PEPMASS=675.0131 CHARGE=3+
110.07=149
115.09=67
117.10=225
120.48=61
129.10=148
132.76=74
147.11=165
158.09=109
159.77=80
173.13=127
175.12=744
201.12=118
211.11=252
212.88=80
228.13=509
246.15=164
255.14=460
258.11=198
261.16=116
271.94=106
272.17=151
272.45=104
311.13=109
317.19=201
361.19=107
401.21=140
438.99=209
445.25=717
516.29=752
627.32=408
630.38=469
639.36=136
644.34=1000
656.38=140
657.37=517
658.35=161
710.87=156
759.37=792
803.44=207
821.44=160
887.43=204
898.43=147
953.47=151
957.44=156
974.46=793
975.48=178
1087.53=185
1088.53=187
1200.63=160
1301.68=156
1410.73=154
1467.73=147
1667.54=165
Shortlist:
- VQEQVHTLLSQDQAQAAR with an M+1 precursor - probable
Backbone bonds with an ion: 12 of 17
Organism: Homo sapiens
Precursor neutral mass: 2022.017 Da (M+1 peak)
Matched peaks:
110.07=149 [H immonium]
115.09=67 [unassigned]
117.10=225 [unassigned]
120.48=61 [unassigned]
129.10=148 [unassigned]
132.76=74 [unassigned]
147.11=165 [unassigned]
158.09=109 [y1-NH3]
159.77=80 [unassigned]
173.13=127 [internal LS-CO]
175.12=744 [y1]
201.12=118 [internal LS]
211.11=252 [b2-NH3]
212.88=80 [unassigned]
228.13=509 [b2]
246.15=164 [y2]
255.14=460 [unassigned]
258.11=198 [internal QE]
261.16=116 [unassigned]
271.94=106 [unassigned]
272.17=151 [unassigned]
272.45=104 [unassigned]
311.13=109 [unassigned]
317.19=201 [y3]
361.19=107 [unassigned]
401.21=140 [unassigned]
438.99=209 [unassigned]
445.25=717 [y4]
516.29=752 [y5]
627.32=408 [y6-NH3]
630.38=469 [unassigned]
639.36=136 [unassigned]
644.34=1000 [y6]
656.38=140 [unassigned]
657.37=517 [unassigned]
658.35=161 [unassigned]
710.87=156 [y13-H2O^2]
759.37=792 [y7]
803.44=207 [unassigned]
821.44=160 [unassigned]
887.43=204 [y8]
898.43=147 [unassigned]
953.47=151 [y17-NH3^2]
957.44=156 [y9-NH3]
974.46=793 [y9]
975.48=178 [unassigned]
1087.53=185 [unassigned]
1088.53=187 [unassigned]
1200.63=160 [y11]
1301.68=156 [y12]
1410.73=154 [unassigned]
1467.73=147 [unassigned]
1667.54=165 [unassigned]

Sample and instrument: organism=Homo sapiens. The digesting enzyme was trypsin. MS/MS fragmentation: HCD.